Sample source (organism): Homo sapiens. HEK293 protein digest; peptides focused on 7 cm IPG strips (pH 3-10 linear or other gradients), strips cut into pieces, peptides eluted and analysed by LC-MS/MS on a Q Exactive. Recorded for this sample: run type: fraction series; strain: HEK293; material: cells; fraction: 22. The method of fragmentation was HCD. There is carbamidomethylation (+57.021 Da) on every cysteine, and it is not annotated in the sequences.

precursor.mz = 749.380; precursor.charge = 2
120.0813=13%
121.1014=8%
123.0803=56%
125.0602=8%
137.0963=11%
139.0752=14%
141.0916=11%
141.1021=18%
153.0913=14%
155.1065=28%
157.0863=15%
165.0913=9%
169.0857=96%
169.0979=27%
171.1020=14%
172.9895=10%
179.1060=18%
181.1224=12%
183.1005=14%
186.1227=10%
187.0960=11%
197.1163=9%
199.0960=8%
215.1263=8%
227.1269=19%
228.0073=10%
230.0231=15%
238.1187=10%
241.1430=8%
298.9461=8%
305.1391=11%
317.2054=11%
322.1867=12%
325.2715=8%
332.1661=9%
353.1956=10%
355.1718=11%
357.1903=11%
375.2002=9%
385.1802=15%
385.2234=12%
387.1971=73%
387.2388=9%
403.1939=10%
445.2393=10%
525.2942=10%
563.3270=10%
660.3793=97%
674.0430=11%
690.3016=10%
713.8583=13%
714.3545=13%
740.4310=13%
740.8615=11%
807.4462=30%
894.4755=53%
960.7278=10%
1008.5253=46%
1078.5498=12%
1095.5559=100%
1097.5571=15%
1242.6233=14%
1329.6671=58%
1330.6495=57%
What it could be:
#1 APSFSNSFPQIFR (prob. 0.99)
Chemical formula: C70H100N18O19 | Monoisotopic mass: 1496.7412 Da | Bonds covered: 10 of 12 | Source protein: Tryptophan--tRNA ligase, cytoplasmic (WARS1, P23381) | Residues: 286-298 | Measured neutral mass: 1496.745 Da | Residues whose order the peaks leave open: Q10-I11, F12-R13
Fragment assignments: 120.0813 [immonium F], 141.1021 [a2], 169.0979 [b2], 238.1187 [b3-H2O], 322.1867 [y2], 375.2002 [a4], 385.1802 [b4-H2O], 403.1939 [b4], 563.3270 [y4], 660.3793 [y5], 713.8583 [y12(2+)], 714.3545 [y12(2+)+i], 740.8615 [precursor-NH3(2+)], 807.4462 [y6], 894.4755 [y7], 1008.5253 [y8], 1095.5559 [y9], 1242.6233 [y10], 1329.6671 [y11]